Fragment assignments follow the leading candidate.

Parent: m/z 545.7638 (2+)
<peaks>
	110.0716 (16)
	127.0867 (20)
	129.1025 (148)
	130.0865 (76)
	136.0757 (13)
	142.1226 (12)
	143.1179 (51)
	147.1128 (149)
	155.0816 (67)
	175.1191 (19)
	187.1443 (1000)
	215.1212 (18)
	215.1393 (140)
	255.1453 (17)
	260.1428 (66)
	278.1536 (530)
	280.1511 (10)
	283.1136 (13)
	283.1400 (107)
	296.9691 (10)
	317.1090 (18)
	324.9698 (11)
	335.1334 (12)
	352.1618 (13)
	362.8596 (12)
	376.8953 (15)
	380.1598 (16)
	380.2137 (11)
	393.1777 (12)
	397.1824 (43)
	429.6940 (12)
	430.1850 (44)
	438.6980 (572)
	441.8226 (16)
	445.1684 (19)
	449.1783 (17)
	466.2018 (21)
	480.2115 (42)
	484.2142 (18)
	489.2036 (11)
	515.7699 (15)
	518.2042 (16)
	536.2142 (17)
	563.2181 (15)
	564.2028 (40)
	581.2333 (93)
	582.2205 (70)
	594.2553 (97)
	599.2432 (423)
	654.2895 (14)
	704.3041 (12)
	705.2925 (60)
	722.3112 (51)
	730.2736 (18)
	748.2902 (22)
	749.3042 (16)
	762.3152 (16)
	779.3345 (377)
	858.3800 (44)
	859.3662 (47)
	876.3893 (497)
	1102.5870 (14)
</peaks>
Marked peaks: y1+ at 147.1128, y2+ at 278.1536, y3+ at 393.1777, y4+ at 480.2115, y5+ at 594.2553, y6+ at 722.3112, y7+ at 779.3345, y8+ at 876.3893, y8++ at 438.6980, b2+ at 215.1393, y1-H2O+ at 129.1025, y1-NH3+ at 130.0865, y2-H2O+ at 260.1428, y6-H2O+ at 704.3041, y6-NH3+ at 705.2925, y7-NH3+ at 762.3152, y8-H2O+ at 858.3800, y8-NH3+ at 859.3662, y8-H2O++ at 429.6940, y8-NH3++ at 430.1850, a2+ at 187.1443, internal PG-CO at 127.0867, internal PG at 155.0816, internal PGQ at 283.1400, internal NSD at 317.1090, internal PGQN at 397.1824, internal QNSD at 445.1684, internal PGQNS at 484.2142, internal PGQNSD at 599.2432
Best match: TLPGQNSDMK
Reliability: 0.99
Modified residues: none
Calculated monoisotopic mass: 1089.5125 Da
Precursor error: +0.5 ppm
Intensity explained: 87%
Protein match: Uncharacterized protein C9orf43 (C9orf43, Q8TAL5)
Residues: 347-356
Organism: Homo sapiens

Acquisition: Organism of origin: Homo sapiens. Digestion was done with trypsin. Which fragmentation method? HCD.